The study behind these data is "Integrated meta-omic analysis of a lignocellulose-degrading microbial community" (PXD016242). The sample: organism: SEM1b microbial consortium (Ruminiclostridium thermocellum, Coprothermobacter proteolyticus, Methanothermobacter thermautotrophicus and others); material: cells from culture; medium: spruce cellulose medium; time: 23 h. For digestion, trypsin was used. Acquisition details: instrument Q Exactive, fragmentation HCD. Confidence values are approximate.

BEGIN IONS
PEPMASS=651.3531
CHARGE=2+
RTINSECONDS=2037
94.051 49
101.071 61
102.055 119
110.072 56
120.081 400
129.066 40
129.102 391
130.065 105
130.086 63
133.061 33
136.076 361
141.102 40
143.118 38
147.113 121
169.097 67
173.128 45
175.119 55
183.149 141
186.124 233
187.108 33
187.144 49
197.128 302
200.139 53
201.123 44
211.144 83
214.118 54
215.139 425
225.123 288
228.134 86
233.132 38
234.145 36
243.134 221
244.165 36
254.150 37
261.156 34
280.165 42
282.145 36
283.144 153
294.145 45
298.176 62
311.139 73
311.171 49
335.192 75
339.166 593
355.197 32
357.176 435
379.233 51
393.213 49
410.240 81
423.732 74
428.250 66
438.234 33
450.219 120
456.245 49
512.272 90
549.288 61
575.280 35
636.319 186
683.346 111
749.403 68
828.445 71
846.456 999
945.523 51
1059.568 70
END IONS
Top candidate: ELNVPISVDTSK
Estimated probability: 0.99
Formula: C56H96N14O21; Monoisotopic mass: 1300.6874 Da; Cleavages seen: 10 of 11; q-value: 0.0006; Protein match: Dihydropteroate synthase (Cthe_2581, A3DIK2); Organism: Acetivibrio thermocellus; Order taken from the database: E1-L2
Peak labels: y1 +K at 147.113; y2 +S at 234.145; y3 +T at 335.192; y4 +D at 450.219; y5 +V at 549.288; y6 +S at 636.319; y7 +I at 749.403; y8 +P at 846.456; y8++ at 423.732; y9 +V at 945.523; y10 +N at 1059.568; b2 +EL at 243.134; b3 +N at 357.176; b4 +V at 456.245; y1-H2O at 129.102; y1-NH3 at 130.086; y8-H2O at 828.445; b2-H2O at 225.123; b3-H2O at 339.166; b4-H2O at 438.234; a1 at 102.055; a2 at 215.139; a4 at 428.250; int. SV-H2O at 169.097; int. IS-CO at 173.128; int. PI-CO at 183.149; int. NV-CO at 186.124; int. SV at 187.108; int. VP at 197.128; int. LN-CO at 200.139; int. IS at 201.123; int. PI at 211.144; int. NV at 214.118; int. LN at 228.134; int. PIS-H2O at 280.165; int. PIS at 298.176; int. NVP at 311.171; int. PISVD at 512.272